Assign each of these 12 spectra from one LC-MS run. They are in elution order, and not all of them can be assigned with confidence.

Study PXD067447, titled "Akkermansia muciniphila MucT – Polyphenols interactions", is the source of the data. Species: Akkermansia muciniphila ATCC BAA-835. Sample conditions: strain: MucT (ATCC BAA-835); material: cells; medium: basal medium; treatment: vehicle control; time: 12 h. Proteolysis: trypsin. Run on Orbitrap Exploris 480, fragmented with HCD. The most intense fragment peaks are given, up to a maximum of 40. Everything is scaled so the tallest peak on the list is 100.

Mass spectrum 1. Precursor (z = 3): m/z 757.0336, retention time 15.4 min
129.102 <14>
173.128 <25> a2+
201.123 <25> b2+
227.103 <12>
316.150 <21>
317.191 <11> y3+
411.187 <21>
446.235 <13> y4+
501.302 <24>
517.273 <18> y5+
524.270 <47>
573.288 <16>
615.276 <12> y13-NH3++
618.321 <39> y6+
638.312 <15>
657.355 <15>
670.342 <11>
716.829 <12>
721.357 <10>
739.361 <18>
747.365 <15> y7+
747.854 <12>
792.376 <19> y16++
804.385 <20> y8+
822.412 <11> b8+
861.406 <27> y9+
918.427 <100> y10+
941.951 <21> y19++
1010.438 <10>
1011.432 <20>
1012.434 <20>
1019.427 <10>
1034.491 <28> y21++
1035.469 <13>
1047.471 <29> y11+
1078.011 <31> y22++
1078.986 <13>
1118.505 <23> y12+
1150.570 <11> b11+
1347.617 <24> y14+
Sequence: LSGQAEVHVTQAEGGGETAEAAR as its M+1 isotope
Certainty: 0.99
Chemical formula: C92H150N30O37; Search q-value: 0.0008; Order taken from the database: G3-Q4, A5-V7, T10-Q11, A21-R23

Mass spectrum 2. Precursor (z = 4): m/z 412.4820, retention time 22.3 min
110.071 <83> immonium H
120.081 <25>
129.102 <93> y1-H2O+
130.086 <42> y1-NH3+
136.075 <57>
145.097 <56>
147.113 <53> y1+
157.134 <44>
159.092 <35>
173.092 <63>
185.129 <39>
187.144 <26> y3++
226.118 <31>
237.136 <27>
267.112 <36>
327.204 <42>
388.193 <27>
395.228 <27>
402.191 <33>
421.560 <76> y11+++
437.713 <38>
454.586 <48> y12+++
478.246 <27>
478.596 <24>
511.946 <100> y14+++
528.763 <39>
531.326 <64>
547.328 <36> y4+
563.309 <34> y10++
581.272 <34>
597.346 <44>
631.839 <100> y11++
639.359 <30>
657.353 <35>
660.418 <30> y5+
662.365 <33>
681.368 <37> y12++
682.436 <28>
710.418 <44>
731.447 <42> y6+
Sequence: ITAVHEAGHAIC[Propionamide]LLK
Certainty: 0.70

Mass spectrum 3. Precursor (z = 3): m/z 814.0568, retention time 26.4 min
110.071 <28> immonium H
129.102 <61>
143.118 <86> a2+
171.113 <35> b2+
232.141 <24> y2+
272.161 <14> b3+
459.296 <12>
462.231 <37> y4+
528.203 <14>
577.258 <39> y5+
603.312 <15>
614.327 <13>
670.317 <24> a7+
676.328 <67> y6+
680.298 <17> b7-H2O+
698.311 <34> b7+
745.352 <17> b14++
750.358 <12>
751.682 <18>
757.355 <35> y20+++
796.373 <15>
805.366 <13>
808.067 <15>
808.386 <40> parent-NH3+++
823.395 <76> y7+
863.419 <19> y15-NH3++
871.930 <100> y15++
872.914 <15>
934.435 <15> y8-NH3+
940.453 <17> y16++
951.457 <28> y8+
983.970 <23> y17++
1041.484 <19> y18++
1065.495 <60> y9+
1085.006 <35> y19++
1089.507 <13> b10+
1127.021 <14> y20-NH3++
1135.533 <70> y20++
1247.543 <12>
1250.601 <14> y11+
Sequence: GITSDSHPFFTGKNQFVDTEGR
Certainty: 0.99
Chemical formula: C107H158N30O36; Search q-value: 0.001; Order taken from the database: G1-I2, P8-F10, G12-K13, T19-E20, G21-R22

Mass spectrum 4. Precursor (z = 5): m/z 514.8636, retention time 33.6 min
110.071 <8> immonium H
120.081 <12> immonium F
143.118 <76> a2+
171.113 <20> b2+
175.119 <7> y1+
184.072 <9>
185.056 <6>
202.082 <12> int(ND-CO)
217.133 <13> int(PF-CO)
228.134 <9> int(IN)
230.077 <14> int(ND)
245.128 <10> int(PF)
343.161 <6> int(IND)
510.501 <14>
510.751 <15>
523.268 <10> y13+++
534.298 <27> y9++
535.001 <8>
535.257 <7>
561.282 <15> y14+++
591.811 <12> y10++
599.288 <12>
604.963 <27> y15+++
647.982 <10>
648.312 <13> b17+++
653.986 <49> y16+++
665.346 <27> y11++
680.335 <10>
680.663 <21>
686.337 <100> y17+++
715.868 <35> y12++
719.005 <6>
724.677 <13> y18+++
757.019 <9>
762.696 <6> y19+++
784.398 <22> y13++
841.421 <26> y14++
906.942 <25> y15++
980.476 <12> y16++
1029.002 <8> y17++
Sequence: GLINDPFMNHTFDINRGLHMAR as its M+1 isotope
Certainty: 0.85
Chemical formula: C112H173N35O31S2; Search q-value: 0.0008; Order taken from the database: G1-L2, I14-G17, L18-A21

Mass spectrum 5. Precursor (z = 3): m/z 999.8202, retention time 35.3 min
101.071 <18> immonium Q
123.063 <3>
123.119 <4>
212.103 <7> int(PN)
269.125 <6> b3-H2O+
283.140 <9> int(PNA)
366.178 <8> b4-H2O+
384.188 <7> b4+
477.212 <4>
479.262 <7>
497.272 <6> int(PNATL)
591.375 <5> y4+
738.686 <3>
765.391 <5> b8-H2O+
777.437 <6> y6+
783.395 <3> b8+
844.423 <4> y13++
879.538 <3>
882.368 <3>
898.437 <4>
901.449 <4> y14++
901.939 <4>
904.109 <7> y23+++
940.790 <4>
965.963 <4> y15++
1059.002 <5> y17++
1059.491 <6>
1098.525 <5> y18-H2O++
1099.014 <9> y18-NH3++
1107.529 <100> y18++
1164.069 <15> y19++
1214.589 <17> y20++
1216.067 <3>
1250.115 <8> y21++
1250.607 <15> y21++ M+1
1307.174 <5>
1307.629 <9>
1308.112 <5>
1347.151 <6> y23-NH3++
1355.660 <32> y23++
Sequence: ASQPNATLPGEENPEFHVWDADRIFR as its M+1 isotope
Certainty: 0.90
Chemical formula: C133H194N38O42; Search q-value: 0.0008; Order taken from the database: A1-Q3, G10-E11, P14-D20, A21-D22, R23-R26

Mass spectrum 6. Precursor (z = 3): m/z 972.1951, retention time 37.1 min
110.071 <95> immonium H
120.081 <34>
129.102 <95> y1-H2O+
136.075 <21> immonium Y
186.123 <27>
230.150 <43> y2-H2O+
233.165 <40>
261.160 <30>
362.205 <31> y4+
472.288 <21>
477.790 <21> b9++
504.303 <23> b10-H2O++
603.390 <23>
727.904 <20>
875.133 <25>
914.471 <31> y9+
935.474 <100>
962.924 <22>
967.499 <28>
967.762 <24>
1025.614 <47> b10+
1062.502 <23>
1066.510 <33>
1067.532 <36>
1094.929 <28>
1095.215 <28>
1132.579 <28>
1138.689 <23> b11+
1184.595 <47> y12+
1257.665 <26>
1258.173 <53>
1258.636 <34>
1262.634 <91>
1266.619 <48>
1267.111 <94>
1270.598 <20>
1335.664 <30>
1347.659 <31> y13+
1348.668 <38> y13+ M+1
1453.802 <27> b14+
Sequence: RLGVISINTAIEADIYGNVNSTHIGGTK as its M+1 isotope
Certainty: 0.45
Lower-ranked matches: RLGVISINTAIEADLYGNVNSTHIGGTK as its M+1 isotope (0.45)
The sequence fits with Ile and with Leu.

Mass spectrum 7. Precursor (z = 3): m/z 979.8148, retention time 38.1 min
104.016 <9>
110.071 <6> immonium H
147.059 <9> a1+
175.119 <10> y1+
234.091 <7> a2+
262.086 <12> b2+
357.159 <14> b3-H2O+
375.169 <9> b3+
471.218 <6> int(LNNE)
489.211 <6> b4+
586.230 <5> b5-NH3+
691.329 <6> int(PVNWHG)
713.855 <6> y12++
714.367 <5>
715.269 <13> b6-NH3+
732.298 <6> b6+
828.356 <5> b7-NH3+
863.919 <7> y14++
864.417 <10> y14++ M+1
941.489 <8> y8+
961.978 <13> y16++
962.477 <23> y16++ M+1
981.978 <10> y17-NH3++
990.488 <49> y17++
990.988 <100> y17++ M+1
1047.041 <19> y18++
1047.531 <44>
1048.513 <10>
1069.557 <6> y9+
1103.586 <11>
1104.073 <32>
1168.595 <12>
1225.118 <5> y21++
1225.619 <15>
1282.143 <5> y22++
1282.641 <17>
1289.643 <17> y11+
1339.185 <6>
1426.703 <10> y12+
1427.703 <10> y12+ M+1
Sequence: C[Propionamide]SLNNELIGPVNWHGYQSALMNLHR
Certainty: 0.70

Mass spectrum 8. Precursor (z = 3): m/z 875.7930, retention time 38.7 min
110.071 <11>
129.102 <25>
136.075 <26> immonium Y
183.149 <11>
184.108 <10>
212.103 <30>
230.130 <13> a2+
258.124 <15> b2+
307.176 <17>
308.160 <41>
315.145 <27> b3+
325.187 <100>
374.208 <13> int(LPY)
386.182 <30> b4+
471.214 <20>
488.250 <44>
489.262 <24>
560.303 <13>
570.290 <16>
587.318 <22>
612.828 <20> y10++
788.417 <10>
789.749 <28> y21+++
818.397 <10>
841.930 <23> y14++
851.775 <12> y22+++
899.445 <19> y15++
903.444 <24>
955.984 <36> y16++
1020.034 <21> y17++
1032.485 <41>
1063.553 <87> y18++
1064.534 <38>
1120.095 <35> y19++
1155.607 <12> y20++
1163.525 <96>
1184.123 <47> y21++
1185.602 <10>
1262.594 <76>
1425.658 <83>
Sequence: AWGAISKIDSELEARLPYAYNTR as its M+1 isotope
Certainty: 0.90
Chemical formula: C118H182N32O36; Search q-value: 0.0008; Order taken from the database: S10-E13, A14-R23

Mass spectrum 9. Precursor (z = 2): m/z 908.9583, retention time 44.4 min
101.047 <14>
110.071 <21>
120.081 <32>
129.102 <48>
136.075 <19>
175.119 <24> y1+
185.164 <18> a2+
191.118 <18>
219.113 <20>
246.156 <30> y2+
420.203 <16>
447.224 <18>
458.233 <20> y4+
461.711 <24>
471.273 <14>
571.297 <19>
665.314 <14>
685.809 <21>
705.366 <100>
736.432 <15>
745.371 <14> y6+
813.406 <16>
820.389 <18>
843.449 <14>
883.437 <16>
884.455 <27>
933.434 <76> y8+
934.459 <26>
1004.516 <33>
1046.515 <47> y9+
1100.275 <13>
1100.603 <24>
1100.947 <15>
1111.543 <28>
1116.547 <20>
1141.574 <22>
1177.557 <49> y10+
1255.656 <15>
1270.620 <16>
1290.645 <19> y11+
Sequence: VLGADALMLGMC[Propionamide]LPDAR
Certainty: 0.75

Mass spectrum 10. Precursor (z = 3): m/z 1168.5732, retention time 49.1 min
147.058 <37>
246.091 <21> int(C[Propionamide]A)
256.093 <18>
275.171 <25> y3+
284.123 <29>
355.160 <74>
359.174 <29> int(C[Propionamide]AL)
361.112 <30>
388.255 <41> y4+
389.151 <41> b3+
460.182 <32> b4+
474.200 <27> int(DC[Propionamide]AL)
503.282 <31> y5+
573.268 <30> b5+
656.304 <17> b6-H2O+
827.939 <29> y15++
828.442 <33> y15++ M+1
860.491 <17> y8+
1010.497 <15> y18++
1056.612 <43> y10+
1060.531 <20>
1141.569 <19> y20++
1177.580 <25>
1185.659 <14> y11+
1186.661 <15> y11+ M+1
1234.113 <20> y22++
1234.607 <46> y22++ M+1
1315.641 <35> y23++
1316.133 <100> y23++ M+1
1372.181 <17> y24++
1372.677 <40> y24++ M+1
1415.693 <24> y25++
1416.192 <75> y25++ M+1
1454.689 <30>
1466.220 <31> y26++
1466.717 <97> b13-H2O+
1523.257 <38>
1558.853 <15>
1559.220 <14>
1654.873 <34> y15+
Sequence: VDC[Propionamide]ALTSLYNAYVDSYPDEKEPVMLIDIGAK
Certainty: 0.70

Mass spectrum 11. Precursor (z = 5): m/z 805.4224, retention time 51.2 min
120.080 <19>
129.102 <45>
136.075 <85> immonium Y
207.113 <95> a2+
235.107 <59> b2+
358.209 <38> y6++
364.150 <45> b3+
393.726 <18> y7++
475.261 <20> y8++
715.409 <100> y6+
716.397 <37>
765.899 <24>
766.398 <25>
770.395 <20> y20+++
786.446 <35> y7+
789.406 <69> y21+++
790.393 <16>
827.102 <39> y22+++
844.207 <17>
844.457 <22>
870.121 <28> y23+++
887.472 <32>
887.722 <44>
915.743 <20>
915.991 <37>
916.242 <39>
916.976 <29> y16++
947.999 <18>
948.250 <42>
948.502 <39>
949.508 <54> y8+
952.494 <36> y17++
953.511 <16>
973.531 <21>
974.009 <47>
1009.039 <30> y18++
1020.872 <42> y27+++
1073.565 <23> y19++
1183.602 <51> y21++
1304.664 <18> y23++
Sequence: AYELC[Propionamide]LAKPELLEIGYEIAGDRIEEAIYAPSKVER
Certainty: 0.35

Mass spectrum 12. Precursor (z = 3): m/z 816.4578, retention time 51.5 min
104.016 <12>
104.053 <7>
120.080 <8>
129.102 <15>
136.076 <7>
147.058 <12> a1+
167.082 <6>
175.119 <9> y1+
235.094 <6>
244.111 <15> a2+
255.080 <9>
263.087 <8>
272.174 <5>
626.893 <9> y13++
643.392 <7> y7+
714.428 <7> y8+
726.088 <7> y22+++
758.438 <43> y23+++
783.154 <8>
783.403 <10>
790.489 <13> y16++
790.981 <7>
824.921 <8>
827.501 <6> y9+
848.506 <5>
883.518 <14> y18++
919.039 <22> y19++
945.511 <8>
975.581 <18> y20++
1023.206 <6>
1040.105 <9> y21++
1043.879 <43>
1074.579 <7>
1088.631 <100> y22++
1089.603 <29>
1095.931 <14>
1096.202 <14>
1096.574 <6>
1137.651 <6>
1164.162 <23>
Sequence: C[Propionamide]PPELAADLVDRGIVLAGGGALLR
Certainty: 0.40